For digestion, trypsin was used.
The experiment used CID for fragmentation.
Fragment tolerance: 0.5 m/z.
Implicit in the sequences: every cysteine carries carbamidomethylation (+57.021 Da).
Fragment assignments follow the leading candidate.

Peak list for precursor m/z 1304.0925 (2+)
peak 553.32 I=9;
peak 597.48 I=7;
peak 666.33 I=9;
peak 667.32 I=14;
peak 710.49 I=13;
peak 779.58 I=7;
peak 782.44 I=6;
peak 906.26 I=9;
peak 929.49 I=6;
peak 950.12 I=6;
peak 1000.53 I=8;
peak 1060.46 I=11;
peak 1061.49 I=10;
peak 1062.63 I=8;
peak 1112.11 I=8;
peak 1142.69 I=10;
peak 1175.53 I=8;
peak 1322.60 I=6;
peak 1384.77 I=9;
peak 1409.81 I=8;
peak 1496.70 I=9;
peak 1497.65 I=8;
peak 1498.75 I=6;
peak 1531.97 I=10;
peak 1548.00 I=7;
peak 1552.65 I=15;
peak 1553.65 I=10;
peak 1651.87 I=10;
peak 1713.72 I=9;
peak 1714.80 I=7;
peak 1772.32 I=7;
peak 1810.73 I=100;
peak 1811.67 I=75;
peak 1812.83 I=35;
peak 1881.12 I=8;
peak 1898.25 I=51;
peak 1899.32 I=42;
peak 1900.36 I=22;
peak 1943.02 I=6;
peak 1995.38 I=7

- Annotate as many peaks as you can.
  b6+ at 597.48; y5+ at 667.32; b7+ at 710.49; b8-H2O+ at 779.58; y6+ at 782.44; y15++ at 906.26; y7+ at 929.49; y8+ at 1060.46; y19++ at 1112.11; y9+ at 1175.53; y10+ at 1322.60; y12+ at 1496.70; y12+ isotope at 1497.65; y14+ at 1713.72; y14+ isotope at 1714.80; y15+ at 1810.73; y15+ isotope at 1811.67

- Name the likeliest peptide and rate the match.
  IGDVVLLSPGCSSFDMFDSFEER (99%)